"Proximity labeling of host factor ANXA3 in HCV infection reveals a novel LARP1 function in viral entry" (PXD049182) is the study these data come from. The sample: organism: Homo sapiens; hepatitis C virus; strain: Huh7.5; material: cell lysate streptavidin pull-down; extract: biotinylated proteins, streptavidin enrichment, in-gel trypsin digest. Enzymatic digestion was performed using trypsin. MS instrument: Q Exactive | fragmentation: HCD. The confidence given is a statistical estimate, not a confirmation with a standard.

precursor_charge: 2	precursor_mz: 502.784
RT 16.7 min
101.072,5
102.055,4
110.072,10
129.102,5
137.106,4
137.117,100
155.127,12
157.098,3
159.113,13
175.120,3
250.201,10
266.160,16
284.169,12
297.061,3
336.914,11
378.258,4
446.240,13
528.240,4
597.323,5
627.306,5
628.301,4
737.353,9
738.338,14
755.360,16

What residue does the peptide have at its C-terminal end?
It is lysine (K).

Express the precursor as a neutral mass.
The m/z less the proton mass (1.00728), all multiplied by 2, is 1003.553 Da.

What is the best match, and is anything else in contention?
LK[Label:13C(6)15N(2)]QVEDEK[Label:13C(6)15N(2)] (99%)

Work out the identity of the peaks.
{"101.072": "imm(Q)", "102.055": "imm(E)", "137.117": "y1-H2O", "155.127": "y1", "250.201": "b2", "266.160": "y2-H2O", "284.169": "y2", "378.258": "b3", "446.240": "y7++", "528.240": "y4", "627.306": "y5", "737.353": "y6-H2O", "738.338": "y6-NH3", "755.360": "y6"}

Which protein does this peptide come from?
Myosin-9 (MYH9, P35579, Homo sapiens), residues 1331 to 1338.

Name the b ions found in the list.
b2 and b3.

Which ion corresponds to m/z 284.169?
The ion y2 accounts for m/z 284.169: the last 2 residues (EK), charge 1+.